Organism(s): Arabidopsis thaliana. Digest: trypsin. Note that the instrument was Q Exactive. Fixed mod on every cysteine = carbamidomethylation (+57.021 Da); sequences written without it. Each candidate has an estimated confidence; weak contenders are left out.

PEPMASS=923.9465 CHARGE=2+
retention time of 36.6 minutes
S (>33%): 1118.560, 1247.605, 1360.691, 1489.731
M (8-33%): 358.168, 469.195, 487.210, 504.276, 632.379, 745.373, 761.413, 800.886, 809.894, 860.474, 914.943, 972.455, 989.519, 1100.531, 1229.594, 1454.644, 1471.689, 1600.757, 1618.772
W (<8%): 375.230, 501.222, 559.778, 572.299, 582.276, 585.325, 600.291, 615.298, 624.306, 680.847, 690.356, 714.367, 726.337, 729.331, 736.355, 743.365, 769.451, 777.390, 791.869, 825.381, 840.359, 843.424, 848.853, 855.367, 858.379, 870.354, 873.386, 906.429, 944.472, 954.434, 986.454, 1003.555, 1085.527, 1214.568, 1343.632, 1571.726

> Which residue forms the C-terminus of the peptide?
K = lysine.

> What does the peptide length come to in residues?
It has 15 residues.

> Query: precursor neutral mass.
That works out to 1845.878 Da: (m/z − 1.00728) × 2.

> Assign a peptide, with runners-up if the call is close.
{"EVEEIEEEVEKEVEK": "confident, 99%"}

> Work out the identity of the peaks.
y3: 375.230
y4: 504.276
y6: 761.413
y7: 860.474
y8: 989.519
y9: 1118.560
y9^2+: 559.778
y10: 1247.605
y10^2+: 624.306
y11: 1360.691
y11^2+: 680.847
y12: 1489.731
y12^2+: 745.373
y13: 1618.772
y13^2+: 809.894
b4: 487.210
b5: 600.291
b6: 729.331
b7: 858.379
b11: 1343.632
b13: 1571.726
y10-18: 1229.594
y10-18^2+: 615.298
y12-18^2+: 736.355
y13-18: 1600.757
y13-18^2+: 800.886
b4-18: 469.195
b5-18: 582.276
b7-18: 840.359
b12-18: 1454.644
a5: 572.299
precursor-18^2+: 914.943
internal-EEIE: 501.222

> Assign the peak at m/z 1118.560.
m/z 1118.560 corresponds to y9, i.e. the last 9 residues (EEVEKEVEK), charge 1+.

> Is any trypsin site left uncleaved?
Missed cleavages: 1; C-terminal to K11.